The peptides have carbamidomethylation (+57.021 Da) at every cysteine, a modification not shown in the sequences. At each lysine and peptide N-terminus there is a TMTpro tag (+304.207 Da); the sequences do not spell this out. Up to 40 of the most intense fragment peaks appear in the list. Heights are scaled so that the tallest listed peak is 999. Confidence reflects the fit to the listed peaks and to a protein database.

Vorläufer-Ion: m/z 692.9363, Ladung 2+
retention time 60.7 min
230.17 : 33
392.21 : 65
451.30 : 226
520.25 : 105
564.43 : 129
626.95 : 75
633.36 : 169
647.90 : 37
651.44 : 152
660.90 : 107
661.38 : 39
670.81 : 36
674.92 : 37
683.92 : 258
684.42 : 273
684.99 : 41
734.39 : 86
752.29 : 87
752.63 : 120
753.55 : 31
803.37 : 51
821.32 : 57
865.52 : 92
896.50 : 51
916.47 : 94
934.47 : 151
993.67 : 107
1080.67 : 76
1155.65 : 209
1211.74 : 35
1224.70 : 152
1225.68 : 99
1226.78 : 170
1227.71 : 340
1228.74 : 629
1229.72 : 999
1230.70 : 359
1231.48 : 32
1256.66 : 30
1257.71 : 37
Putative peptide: SQLTSLK
Confidence: confident, 99%
Alternative assignments: none
PTMs: only the fixed ones
Elemental formula: C49[13C]14H111N11[15N]4O18
Matched intensity: 32%
Bond coverage: 6 of 6
From protein: Putative tellurium resistance protein (KY5_7943c, A0A291QML5)
Protein positions: 46-52
Species: Streptomyces formicae
Residues the ladder does not order: none
Fragment ions:
230.17 : 33 [?]
392.21 : 65 [b1]
451.30 : 226 [y1]
520.25 : 105 [b2]
564.43 : 129 [y2]
626.95 : 75 [?]
633.36 : 169 [b3]
647.90 : 37 [?]
651.44 : 152 [y3]
660.90 : 107 [?]
661.38 : 39 [?]
670.81 : 36 [?]
674.92 : 37 [?]
683.92 : 258 [precursor-H2O++]
684.42 : 273 [?]
684.99 : 41 [?]
734.39 : 86 [b4]
752.29 : 87 [?]
752.63 : 120 [y4]
753.55 : 31 [y4 13C]
803.37 : 51 [b5-H2O]
821.32 : 57 [b5]
865.52 : 92 [y5]
896.50 : 51 [?]
916.47 : 94 [b6-H2O]
934.47 : 151 [b6]
993.67 : 107 [y6]
1080.67 : 76 [?]
1155.65 : 209 [?]
1211.74 : 35 [?]
1224.70 : 152 [?]
1225.68 : 99 [?]
1226.78 : 170 [?]
1227.71 : 340 [?]
1228.74 : 629 [?]
1229.72 : 999 [?]
1230.70 : 359 [?]
1231.48 : 32 [?]
1256.66 : 30 [?]
1257.71 : 37 [?]

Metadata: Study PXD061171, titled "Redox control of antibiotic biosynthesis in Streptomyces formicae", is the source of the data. Sample source (organism): Streptomyces formicae. Sample details: material: whole-cell biomass; medium: SFM agar; time: 5 days growth. The sample was digested using trypsin. Spectra were recorded on Orbitrap Eclipse using CID fragmentation. Fragment m/z values are accurate only to about 0.5.